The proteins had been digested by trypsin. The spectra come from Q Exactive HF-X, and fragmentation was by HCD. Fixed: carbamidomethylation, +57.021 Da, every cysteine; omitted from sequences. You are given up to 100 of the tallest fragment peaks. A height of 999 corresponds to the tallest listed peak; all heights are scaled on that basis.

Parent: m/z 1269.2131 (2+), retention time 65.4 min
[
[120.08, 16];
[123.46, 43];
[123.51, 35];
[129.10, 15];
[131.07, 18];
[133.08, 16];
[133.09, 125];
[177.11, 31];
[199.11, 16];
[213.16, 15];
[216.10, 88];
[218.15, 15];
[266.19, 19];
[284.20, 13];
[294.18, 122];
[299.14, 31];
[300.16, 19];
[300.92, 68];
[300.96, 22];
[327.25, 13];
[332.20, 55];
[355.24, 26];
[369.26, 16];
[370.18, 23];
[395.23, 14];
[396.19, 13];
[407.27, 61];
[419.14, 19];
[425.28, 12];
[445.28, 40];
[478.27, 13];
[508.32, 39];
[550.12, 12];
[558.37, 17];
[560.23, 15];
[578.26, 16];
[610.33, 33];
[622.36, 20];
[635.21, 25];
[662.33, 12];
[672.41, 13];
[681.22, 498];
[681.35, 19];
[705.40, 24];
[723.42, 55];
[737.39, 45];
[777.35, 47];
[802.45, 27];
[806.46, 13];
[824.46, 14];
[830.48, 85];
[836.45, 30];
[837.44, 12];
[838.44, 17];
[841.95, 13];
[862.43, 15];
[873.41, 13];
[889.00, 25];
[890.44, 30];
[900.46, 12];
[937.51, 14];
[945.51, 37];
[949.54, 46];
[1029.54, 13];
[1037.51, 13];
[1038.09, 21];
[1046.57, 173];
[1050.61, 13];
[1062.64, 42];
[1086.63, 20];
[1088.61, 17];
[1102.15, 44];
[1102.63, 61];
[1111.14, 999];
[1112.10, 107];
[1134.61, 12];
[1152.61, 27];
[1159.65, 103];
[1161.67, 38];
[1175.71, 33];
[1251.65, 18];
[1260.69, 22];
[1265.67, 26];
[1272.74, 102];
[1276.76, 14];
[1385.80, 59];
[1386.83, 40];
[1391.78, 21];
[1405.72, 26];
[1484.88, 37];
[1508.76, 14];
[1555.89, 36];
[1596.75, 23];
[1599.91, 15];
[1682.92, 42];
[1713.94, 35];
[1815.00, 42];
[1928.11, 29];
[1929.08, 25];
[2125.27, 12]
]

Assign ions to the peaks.
y2 +AK = 218.15, y3 +N = 332.20, y4 +L = 445.28, y5 +L = 558.37, y6 +N = 672.41, y8 +GT = 830.48, y9 +D = 945.51, y10 +T = 1046.57, y11 +I = 1159.65, y12 +L = 1272.74, y13 +I = 1385.80, y14 +V = 1484.88, y15 +D = 1599.91, y16 +N = 1713.94, y17 +T = 1815.00, y18 +L = 1928.11, y21++ +PPV = 1111.14, y22++ +T = 1161.67, b2 +NT = 216.10, b6 = 610.33, b7 +L = 723.42, b8 +T = 824.46, b11 +NDV = 1152.61, b12 +I = 1265.67, y1-H2O = 129.10, y10-NH3 = 1029.54, y21-H2O++ = 1102.15, y21-NH3++ = 1102.63, b3-H2O = 299.14, b4-H2O = 396.19, b7-H2O = 705.40, b8-H2O = 806.46, b11-H2O = 1134.61, precursor-NH3++ = 1260.69, internal-TP = 199.11, internal-VL = 213.16, internal-PPV = 294.18, internal-TTP = 300.16, internal-TPPV = 395.23, internal-PPVL = 407.27, internal-PPVLT = 508.32, internal-PPVLTN = 622.36

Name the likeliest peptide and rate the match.
NTTPPVLTNDVILITDGTNLLNAK (0.99)

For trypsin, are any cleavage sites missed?
The peptide contains none.

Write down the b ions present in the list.
b2, b6, b7, b8, b11 and b12.